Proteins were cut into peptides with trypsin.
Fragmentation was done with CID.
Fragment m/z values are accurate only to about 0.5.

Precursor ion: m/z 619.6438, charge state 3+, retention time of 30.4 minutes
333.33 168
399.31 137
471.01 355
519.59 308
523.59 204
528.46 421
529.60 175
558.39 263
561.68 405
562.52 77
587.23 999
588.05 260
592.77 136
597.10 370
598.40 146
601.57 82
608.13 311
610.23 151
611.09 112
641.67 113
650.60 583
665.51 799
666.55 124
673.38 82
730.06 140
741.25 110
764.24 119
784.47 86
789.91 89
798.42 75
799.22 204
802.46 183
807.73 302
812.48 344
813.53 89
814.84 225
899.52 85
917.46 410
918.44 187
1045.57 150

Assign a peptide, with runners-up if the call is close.
RLEEHFKDEDLNSPK (very strong)

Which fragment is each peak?
333.33 is b5^2+; 399.31 is b3; 471.01 is b7^2+; 523.59 is y9^2+; 528.46 is b8^2+; 558.39 is y5; 592.77 is b9^2+; 597.10 is y10^2+; 650.60 is b10^2+; 665.51 is y11^2+; 673.38 is y6; 730.06 is y12^2+; 764.24 is b12^2+; 784.47 is a6 or y7-H2O; 798.42 is b13-H2O^2+; 802.46 is y7; 807.73 is b13^2+; 812.48 is b6; 813.53 is b6 isotope; 917.46 is y8; 918.44 is y8 isotope; 1045.57 is y9